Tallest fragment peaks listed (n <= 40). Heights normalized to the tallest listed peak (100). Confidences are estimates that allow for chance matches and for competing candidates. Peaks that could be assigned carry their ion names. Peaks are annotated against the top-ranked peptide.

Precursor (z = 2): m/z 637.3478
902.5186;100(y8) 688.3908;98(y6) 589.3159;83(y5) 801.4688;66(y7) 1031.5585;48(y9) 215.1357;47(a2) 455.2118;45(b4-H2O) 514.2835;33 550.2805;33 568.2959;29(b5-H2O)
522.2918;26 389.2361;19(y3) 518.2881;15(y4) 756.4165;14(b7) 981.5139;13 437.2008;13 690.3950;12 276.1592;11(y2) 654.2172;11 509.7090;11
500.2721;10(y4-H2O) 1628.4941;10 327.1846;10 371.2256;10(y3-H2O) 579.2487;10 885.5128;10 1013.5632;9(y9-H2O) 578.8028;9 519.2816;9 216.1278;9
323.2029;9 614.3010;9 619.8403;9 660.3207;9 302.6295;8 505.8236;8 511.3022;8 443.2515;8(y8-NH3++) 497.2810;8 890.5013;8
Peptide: EIETLVAEIEK
Certainty: very high
Other possibilities: none found
Mods: none | Calculated monoisotopic mass: 1272.6813 Da | Bond coverage: 8 of 10 | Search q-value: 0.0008 | Neutral mass: 1272.681 Da

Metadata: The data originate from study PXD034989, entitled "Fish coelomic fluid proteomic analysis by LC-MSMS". Cleavage enzyme: trypsin. Acquisition instrument: timsTOF Pro.